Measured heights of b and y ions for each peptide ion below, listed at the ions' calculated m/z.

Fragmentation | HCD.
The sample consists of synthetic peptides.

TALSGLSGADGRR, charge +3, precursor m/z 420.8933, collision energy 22
(173.092,20.0) <b2+>
(194.624,1.0) <y3++>
(286.176,3.0) <b3+>
(359.683,2.0) <y7++>
(373.208,1.0) <b4+>
(388.242,2.0) <y3+>
(416.225,2.0) <y8++>
(444.736,17.0) <y9++>
(488.252,63.0) <y10++>
(544.794,100.0) <y11++>
(580.313,13.0) <y12++>

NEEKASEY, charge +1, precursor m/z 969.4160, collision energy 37
(182.081,7.0) <y1+>
(244.093,100.0) <b2+>
(373.135,61.0) <b3+>
(572.267,30.0) <b5+>
(597.288,14.0) <y5+>

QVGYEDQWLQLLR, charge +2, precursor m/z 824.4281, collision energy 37
(175.119,75.9) <y1+>
(228.134,27.6) <b2+>
(285.156,20.7) <b3+>
(288.203,35.6) <y2+>
(401.287,43.7) <y3+>
(448.219,2.3) <b4+>
(529.346,60.9) <y4+>
(577.262,1.1) <b5+>
(642.430,67.8) <y5+>
(692.289,3.4) <b6+>
(828.509,66.7) <y6+>
(956.568,88.5) <y7+>
(1071.595,67.8) <y8+>
(1200.637,55.2) <y9+>
(1363.700,18.4) <y10+>
(1420.722,100.0) <y11+>
(1519.790,5.7) <y12+>

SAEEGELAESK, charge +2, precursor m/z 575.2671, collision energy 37
(147.113,13.0) <y1+>
(159.076,100.0) <b2+>
(234.145,71.0) <y2+>
(274.158,1.0) <y5++>
(288.119,28.0) <b3+>
(363.187,31.0) <y3+>
(417.162,4.0) <b4+>
(434.225,64.0) <y4+>
(474.183,1.0) <b5+>
(547.309,48.0) <y5+>
(676.351,11.0) <y6+>
(733.373,71.0) <y7+>
(862.415,35.0) <y8+>
(991.458,22.0) <y9+>
(1062.495,1.0) <y10+>

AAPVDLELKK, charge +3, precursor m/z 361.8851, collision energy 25
(143.081,48.2) <b2+>
(147.113,16.1) <y1+>
(194.650,16.1) <y3++>
(275.208,10.7) <y2+>
(315.713,8.9) <y5++>
(373.226,8.9) <y6++>
(388.292,14.3) <y3+>
(422.761,19.6) <y7++>
(471.287,100.0) <y8++>
(506.806,3.6) <y9++>
(517.334,7.1) <y4+>
(630.419,7.1) <y5+>
(745.445,35.7) <y6+>
(844.514,16.1) <y7+>

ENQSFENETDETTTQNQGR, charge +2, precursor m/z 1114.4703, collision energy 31
(175.119,20.0) <y1+>
(232.140,72.0) <y2+>
(244.093,30.0) <b2+>
(360.199,44.0) <y3+>
(372.151,30.0) <b3+>
(459.183,25.0) <b4+>
(474.242,89.0) <y4+>
(602.300,67.0) <y5+>
(606.252,15.0) <b5+>
(703.348,100.0) <y6+>
(735.294,11.0) <b6+>
(804.396,88.0) <y7+>
(905.444,76.0) <y8+>
(978.380,11.0) <b8+>
(1034.486,41.0) <y9+>
(1079.428,6.0) <b9+>
(1149.513,47.0) <y10+>
(1250.561,62.0) <y11+>
(1379.603,22.0) <y12+>
(1493.646,22.0) <y13+>
(1622.689,7.0) <y14+>

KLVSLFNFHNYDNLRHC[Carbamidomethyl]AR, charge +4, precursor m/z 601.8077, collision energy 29
(175.119,31.6) <y1+>
(242.186,14.0) <b2+>
(341.255,8.8) <b3+>
(463.741,33.3) <y7++>
(485.893,15.8) <y11+++>
(521.254,7.0) <y8++>
(534.916,8.8) <y12+++>
(541.371,7.0) <b5+>
(543.246,3.5) <y4+>
(543.808,5.3) <b9++>
(572.931,7.0) <y13+++>
(621.953,47.4) <y14+++>
(659.648,22.8) <y15+++>
(659.807,65.0) <y10++>
(688.659,77.2) <y16+++>
(721.682,100.0) <y17+++>
(728.337,56.2) <y11++>
(759.376,45.6) <y18+++>
(801.871,35.1) <y12++>
(858.892,42.1) <y13++>
(932.426,35.1) <y14++>
(988.968,10.5) <y15++>
(1032.484,22.8) <y16++>

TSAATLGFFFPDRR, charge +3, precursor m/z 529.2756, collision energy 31
(166.114,4.0) <y2++>
(175.119,9.0) <y1+>
(189.087,21.0) <b2+>
(260.124,8.0) <b3+>
(272.154,2.0) <y4++>
(331.161,2.0) <b4+>
(331.220,30.0) <y2+>
(419.222,2.0) <y6++>
(492.756,3.0) <y7++>
(521.267,27.0) <y8++>
(543.300,4.0) <y4+>
(577.809,21.0) <y9++>
(628.333,44.0) <y10++>
(663.851,63.0) <y11++>
(690.368,8.0) <y5+>
(699.370,100.0) <y12++>
(742.886,32.0) <y13++>
(837.437,2.0) <y6+>
(1041.526,1.0) <y8+>